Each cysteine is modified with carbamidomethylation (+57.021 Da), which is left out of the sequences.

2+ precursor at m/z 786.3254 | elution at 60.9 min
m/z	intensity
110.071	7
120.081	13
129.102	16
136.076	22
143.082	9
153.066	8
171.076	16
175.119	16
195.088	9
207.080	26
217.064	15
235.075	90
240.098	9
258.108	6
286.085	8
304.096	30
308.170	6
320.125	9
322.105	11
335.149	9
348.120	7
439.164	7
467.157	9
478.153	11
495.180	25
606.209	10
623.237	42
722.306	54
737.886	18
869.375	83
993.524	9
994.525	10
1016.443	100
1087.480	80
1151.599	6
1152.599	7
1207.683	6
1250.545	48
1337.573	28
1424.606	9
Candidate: M[Oxidation]SSYAFFVQCCR
Conf.: confident, 99%
Competing matches: n/a
Modified residues: oxidation on M1 | Formula: C67H98N18O20S3 | Intensity explained: 83% | Backbone bonds with an ion: 11 of 11 | Protein match: HMG box domain-containing protein (DPMN_112028, A0A9D4QPJ6) | Organism: Dreissena polymorpha | Residues the ladder does not order: none
Labelled peaks:
175.12  y1
335.15  y2
495.18  y3
623.24  y4
722.31  y5
869.38  y6
1016.44  y7
1087.48  y8
1250.55  y9
1337.57  y10
1424.61  y11
235.08  b2
322.11  b3
478.15  y3-NH3
606.21  y4-NH3
171.08  b2-CH4SO
217.06  b2-H2O
258.11  b3-CH4SO
304.10  b3-H2O
467.16  b4-H2O
207.08  a2
120.08  F immonium
136.08  Y immonium

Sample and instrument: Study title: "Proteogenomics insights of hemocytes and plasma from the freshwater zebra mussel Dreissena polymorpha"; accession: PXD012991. Organism(s): Dreissena polymorpha. enzyme=trypsin. Spectrometer: Q Exactive.